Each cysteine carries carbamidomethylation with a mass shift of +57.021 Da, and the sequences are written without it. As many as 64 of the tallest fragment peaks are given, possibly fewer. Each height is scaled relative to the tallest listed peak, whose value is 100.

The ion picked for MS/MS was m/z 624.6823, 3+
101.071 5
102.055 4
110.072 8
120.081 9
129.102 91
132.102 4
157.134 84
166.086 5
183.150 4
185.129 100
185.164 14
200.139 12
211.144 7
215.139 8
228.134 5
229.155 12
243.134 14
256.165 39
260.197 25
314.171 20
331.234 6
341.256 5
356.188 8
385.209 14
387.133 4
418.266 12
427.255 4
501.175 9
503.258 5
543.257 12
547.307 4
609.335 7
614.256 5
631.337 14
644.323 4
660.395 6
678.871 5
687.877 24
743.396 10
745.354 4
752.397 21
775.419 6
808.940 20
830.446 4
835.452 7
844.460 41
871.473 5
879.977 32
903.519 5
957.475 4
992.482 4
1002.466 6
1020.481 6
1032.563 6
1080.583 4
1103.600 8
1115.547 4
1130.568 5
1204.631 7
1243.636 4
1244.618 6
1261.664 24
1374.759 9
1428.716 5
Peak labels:
132.102,y1 +L
260.197,y2 +K
331.234,y3 +A
418.266,y4 +S
547.307,y5 +E
660.395,y6 +L
775.419,y7 +D
903.519,y8 +K
1032.563,y9 +E
1103.600,y10 +A
1204.631,y11 +T
1261.664,y12 +G
631.337,y12²⁺
1374.759,y13 +L
687.877,y13²⁺
752.397,y14²⁺ +E
808.940,y15²⁺ +L
844.460,y16²⁺ +A
879.977,y17²⁺ +A
185.129,b2 +IA
256.165,b3 +A
678.871,y13-H2O²⁺
743.396,y14-H2O²⁺
835.452,y16-H2O²⁺
871.473,y17-NH3²⁺
157.134,a2
200.139,internal AK
215.139,internal LE-CO
243.134,internal LE
314.171,internal ALE
385.209,internal AALE
427.255,internal ALEL
102.055,imm(E)
Likeliest peptide: IAALELGTAEKDLESAKL
Confidence: very high
Next best: none found
Elemental formula: C82H142N20O29
Mass error: -0.0 ppm
From protein: Rap1 GTPase-GDP dissociation stimulator 1 (RAP1GDS1, P52306)
Residues: 517-534
Neutral mass: 1871.025 Da
Order not shown by the fragments: none

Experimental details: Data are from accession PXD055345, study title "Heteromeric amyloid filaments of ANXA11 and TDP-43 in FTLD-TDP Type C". Organism of origin: Homo sapiens. Sample details: material: prefrontal cortex, sarkosyl-insoluble filament extract; clinical group: FTLD-TDP type C; extract: sarkosyl-insoluble, chymotrypsin digest; fraction: 3. Proteolytic enzyme: chymotrypsin. The instrument was Q Exactive Plus, and the fragmentation method was HCD.